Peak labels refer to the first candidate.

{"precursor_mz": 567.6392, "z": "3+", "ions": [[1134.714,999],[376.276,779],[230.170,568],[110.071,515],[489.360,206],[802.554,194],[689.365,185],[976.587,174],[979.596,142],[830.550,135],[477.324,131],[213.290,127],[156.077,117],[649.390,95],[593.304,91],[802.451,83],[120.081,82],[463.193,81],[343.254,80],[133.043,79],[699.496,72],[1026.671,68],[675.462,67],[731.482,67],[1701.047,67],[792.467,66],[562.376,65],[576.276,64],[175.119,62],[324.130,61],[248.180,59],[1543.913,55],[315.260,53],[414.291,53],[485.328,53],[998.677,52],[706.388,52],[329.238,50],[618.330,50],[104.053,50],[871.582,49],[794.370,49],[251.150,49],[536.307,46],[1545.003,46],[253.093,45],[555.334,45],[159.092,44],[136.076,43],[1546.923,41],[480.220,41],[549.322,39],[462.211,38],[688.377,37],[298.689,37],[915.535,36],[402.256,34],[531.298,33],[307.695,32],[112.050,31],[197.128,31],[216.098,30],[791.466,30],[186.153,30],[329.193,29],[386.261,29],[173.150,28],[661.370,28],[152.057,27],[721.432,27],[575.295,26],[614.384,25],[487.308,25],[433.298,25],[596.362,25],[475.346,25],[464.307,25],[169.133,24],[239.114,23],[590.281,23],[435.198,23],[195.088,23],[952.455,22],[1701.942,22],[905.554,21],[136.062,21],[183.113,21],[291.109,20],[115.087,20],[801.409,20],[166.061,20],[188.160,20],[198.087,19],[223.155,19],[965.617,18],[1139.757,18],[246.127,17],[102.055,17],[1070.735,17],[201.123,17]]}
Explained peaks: 376.276: y1, 230.170: cleaved tag, 110.071: Imm-H, 489.360: y2, 689.365: b6-NH3, 649.390: y3, 593.304: b5, 463.193: b4-NH3, 133.043: Imm-C(cam), 576.276: b5-NH3, 706.388: b6, 104.053: Imm-M, 480.220: b4, 462.211: b4-H2O, 688.377: b6-H2O, 216.098: a2, 575.295: b5-H2O
Candidates, best first:
  QDVHLLMTNC[Carbamidomethyl]IK[TMT6plex] (secure)
Modifications: carbamidomethylation on C10 and a TMT 6/10/11-plex tag on K12; Matched intensity: 38%; Bond coverage: 6 of 11; Protein match: AP-1 complex subunit gamma-1 (AP1G1, O43747); Location: 97-108; Species: Homo sapiens; Stretches of unproven order: Q1-H4, M7-N9

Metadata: The biological source of the sample is Homo sapiens. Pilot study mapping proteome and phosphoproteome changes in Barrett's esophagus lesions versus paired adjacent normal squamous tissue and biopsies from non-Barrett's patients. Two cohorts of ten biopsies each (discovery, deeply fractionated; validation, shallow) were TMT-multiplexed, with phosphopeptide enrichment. The proteins were cleaved with trypsin. The spectra were recorded on Q Exactive HF-X. Processing: isotope clusters collapsed and converted to charge 1; other peaks left as measured.